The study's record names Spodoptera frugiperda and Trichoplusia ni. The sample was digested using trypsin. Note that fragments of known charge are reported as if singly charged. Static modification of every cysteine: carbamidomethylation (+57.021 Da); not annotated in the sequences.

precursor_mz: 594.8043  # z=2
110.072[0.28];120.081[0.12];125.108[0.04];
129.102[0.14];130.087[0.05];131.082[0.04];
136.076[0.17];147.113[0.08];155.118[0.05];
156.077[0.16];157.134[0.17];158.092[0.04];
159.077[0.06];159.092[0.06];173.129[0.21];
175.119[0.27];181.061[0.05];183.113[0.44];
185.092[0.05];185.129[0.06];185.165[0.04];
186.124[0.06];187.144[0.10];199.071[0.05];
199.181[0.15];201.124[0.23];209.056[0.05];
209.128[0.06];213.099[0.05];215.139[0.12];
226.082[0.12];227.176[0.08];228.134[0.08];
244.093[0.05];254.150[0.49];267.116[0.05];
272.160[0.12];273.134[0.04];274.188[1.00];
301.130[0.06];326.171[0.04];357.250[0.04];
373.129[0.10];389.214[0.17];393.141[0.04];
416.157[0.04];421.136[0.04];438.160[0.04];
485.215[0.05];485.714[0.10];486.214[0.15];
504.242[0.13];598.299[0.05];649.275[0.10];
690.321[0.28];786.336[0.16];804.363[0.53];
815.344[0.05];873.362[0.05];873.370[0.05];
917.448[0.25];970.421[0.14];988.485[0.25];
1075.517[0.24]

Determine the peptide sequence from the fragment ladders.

A precursor at m/z 594.8043 with charge 2+ means a neutral mass of 1187.594 Da.

y ladder from the C-terminus, baseline water + proton = 19.018:
y1 175.119: +156.101 = R
y2 274.188: +99.069 = V
y3 389.214: +115.026 = D
y4 504.242: +115.028 = D
y5 690.321: +186.079 = W
y6 804.363: +114.042 = N
y7 917.448: +113.085 = L/I
y8 988.485: +71.037 = A
y9 1075.517: +87.032 = S
Spacing between the final y ion and MH+: 113.08 = L/I

Reading from the N-terminal end, the b series starts at a proton (1.007):
b2 201.124: +200.117 = a gap consistent with L/I + S, or T + V
b3 272.160: +71.036 = A

The matching peptide is LSALNWDDVR; 1187.593 Da is its calculated mass. Note that the steps do not separate L from I.

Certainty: almost certain
Interpreted peaks: y2 (274.188), y6 (804.363), b3-H2O (254.150), b2-H2O (183.113), y5 (690.321), y1 (175.119), y8 (988.485), y7 (917.448), y9 (1075.517), b2 (201.124), a2 (173.129), internal AL-CO (157.134), y3 (389.214), y4 (504.242), b3 (272.160), internal LN (228.134), internal NW (301.130), internal AL (185.129), internal SA (159.077), W immonium (159.092), internal NW-CO (273.134), y1-NH3 (158.092), internal SA-CO (131.082), internal NWD (416.157)